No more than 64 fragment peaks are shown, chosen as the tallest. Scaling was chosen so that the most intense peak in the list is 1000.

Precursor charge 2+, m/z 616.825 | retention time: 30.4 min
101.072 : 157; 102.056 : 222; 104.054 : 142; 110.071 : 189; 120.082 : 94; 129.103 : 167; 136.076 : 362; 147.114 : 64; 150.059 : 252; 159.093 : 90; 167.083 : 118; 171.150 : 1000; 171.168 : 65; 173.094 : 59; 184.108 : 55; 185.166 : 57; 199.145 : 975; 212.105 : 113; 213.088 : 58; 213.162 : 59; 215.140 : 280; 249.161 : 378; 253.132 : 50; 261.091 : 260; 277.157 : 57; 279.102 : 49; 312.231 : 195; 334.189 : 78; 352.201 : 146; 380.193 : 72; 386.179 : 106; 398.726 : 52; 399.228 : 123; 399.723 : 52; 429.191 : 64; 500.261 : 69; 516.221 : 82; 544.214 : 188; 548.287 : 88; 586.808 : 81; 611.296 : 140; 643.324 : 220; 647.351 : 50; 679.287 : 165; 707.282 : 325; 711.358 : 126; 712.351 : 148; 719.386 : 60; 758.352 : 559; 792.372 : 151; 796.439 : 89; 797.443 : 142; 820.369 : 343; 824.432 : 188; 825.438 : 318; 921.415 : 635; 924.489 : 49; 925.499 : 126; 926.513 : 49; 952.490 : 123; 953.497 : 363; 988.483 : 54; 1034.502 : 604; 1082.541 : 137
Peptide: VVLYDGSFHPV
Estimated confidence: very high, 99%
Close rivals: none found
Modified residues: none | Elemental formula: C59H85N13O16 | Calculated mass: 1231.6237 Da | Explained intensity: 50% | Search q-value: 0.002 | From protein: Elongation factor G (SAMN02745219_00901, A0A1M6DGA6) | Position in protein: 539-549 | Precursor neutral mass: 1231.635 Da
Labelled peaks:
101.072 : 157 [unassigned]; 102.056 : 222 [unassigned]; 104.054 : 142 [unassigned]; 110.071 : 189 [H immonium]; 120.082 : 94 [F immonium]; 129.103 : 167 [unassigned]; 136.076 : 362 [Y immonium]; 147.114 : 64 [unassigned]; 150.059 : 252 [unassigned]; 159.093 : 90 [unassigned]; 167.083 : 118 [unassigned]; 171.150 : 1000 [a(2)]; 171.168 : 65 [unassigned]; 173.094 : 59 [unassigned]; 184.108 : 55 [unassigned]; 185.166 : 57 [int VL-CO]; 199.145 : 975 [b(2)]; 212.105 : 113 [unassigned]; 213.088 : 58 [unassigned]; 213.162 : 59 [int VL]; 215.140 : 280 [y(2)]; 249.161 : 378 [int LY-CO]; 253.132 : 50 [unassigned]; 261.091 : 260 [unassigned]; 277.157 : 57 [int LY]; 279.102 : 49 [unassigned]; 312.231 : 195 [b(3)]; 334.189 : 78 [y(3)-H2O]; 352.201 : 146 [y(3)]; 380.193 : 72 [unassigned]; 386.179 : 106 [unassigned]; 398.726 : 52 [unassigned]; 399.228 : 123 [unassigned]; 399.723 : 52 [unassigned]; 429.191 : 64 [int GSFH]; 500.261 : 69 [unassigned]; 516.221 : 82 [unassigned]; 544.214 : 188 [unassigned]; 548.287 : 88 [unassigned]; 586.808 : 81 [unassigned]; 611.296 : 140 [unassigned]; 643.324 : 220 [y(6)]; 647.351 : 50 [b(6)]; 679.287 : 165 [unassigned]; 707.282 : 325 [unassigned]; 711.358 : 126 [unassigned]; 712.351 : 148 [unassigned]; 719.386 : 60 [unassigned]; 758.352 : 559 [y(7)]; 792.372 : 151 [unassigned]; 796.439 : 89 [unassigned]; 797.443 : 142 [unassigned]; 820.369 : 343 [unassigned]; 824.432 : 188 [unassigned]; 825.438 : 318 [unassigned]; 921.415 : 635 [y(8)]; 924.489 : 49 [unassigned]; 925.499 : 126 [unassigned]; 926.513 : 49 [unassigned]; 952.490 : 123 [unassigned]; 953.497 : 363 [unassigned]; 988.483 : 54 [unassigned]; 1034.502 : 604 [y(9)]; 1082.541 : 137 [unassigned]

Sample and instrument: Source species: Desulfofundulus sp. TPOSR. Sample conditions: strain: TPOSR (DSM 110707); genome: GCF_011393055.1; material: cells; treatment: methanol (20 mM) as electron donor; time: mid-exponential phase. Protease: trypsin. Acquired on Orbitrap Exploris 480 with HCD.